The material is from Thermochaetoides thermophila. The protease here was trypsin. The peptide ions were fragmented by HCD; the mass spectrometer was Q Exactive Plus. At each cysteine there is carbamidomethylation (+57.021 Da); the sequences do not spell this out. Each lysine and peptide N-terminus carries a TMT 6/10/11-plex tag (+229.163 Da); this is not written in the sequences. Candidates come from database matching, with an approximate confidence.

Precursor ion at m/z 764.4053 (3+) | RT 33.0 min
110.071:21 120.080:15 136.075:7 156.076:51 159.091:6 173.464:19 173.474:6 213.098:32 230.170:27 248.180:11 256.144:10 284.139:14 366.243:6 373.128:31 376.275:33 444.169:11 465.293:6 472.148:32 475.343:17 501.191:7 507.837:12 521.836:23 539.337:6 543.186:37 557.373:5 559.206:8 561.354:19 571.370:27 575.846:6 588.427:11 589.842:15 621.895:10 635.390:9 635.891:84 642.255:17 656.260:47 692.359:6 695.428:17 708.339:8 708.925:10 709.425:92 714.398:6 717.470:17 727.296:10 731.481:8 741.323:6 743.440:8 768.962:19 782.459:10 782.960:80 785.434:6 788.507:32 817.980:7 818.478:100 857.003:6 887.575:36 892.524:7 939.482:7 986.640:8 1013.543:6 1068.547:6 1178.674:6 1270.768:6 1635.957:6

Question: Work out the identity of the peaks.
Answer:
imm(H): 110.071
imm(F): 120.080
y1: 156.076
imm(W): 159.091
y2: 213.098
whole tag: 230.170
internal PW-CO: 256.144
internal PW: 284.139
b3^2: 366.243
y3: 373.128
internal PWC: 444.169
b5^2: 465.293
internal PWCG: 501.191
b6^2: 521.836
y4: 559.206
b7^2: 571.370
b8^2: 635.891
y5: 656.260
b9^2: 709.425
y6: 727.296
b3: 731.481
b10^2: 782.960
b11^2: 818.478
b8: 1270.768
b11: 1635.957

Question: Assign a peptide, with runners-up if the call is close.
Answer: SGKPTLVEFFAPWCGH - almost certain

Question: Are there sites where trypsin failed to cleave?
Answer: None.

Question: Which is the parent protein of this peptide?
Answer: protein disulfide-isomerase (CTHT_0065740, G0SGB6, Chaetomium thermophilum), residues 37 to 52.

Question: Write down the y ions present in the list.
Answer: y1, y2, y3, y4, y5 and y6.